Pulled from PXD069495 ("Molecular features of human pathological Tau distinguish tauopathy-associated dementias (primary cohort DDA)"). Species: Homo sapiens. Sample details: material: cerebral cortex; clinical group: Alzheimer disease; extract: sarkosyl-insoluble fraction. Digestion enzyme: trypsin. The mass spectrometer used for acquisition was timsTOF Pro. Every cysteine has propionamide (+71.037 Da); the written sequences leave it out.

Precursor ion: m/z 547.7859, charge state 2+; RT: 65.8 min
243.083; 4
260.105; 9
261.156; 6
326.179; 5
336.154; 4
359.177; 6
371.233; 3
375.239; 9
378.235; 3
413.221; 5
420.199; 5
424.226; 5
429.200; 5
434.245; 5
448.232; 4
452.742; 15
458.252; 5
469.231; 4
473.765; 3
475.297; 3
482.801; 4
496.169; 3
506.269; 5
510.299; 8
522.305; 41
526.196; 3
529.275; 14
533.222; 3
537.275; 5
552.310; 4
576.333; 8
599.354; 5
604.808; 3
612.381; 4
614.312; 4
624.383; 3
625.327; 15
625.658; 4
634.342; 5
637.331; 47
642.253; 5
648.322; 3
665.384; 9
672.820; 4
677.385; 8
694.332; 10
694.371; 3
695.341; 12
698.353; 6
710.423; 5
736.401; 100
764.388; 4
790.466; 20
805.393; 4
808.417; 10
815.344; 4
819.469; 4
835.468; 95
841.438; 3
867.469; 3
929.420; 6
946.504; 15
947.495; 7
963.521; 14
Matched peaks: 736.401 (y_6+); 835.468 (y_7+); 637.331 (y_5+); 522.305 (y_4+); 946.504 (y_8-NH3+); 963.521 (y_8+); 260.105 (b_2+); 375.239 (y_3+); 359.177 (b_3+); 458.252 (b_4+); 243.083 (b_2-NH3+)
First choice: MQVVDFLSR
Estimated probability: 0.99
PTMs: none | Elemental formula: C48H79N13O14S | Calculated monoisotopic mass: 1093.5590 Da | Share of listed intensity explained: 53% | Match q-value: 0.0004 | Organism: Homo sapiens | Measured neutral mass: 1093.557 Da